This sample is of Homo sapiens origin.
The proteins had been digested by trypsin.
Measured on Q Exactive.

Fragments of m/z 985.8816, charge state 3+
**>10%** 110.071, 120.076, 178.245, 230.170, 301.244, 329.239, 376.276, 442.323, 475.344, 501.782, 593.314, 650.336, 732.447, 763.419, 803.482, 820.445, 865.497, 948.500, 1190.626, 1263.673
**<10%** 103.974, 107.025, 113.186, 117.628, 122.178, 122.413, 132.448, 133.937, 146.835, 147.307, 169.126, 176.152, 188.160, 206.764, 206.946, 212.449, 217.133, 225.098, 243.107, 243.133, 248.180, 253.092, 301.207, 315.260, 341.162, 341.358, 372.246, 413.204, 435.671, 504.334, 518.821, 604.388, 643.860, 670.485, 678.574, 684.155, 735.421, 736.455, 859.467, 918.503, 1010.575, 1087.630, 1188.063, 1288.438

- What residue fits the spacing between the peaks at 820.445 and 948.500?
  The residue mass of glutamine (Q) is 128.059, which matches the gap of 128.055.

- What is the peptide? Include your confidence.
  (tmt)-SFEGLGQLEVLTLDHNQLQEVK(tmt) (99%)

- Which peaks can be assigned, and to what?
  110.071: imm(H)
230.170: whole tag
376.276: y1
475.344: y2
593.314: b3
604.388: y3
650.336: b4
732.447: y4
735.421: a5
763.419: b5
820.445: b6
948.500: b7
1087.630: y7
1190.626: b9

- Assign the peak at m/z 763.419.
  The m/z 763.419 peak is b5, meaning the first 5 residues (SFEGL), charge 1+.

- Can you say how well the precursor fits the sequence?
  The computed m/z is 985.8779; the error is therefore +3.7 ppm.

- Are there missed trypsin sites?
  Zero.

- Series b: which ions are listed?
  b3, b4, b5, b6, b7 and b9.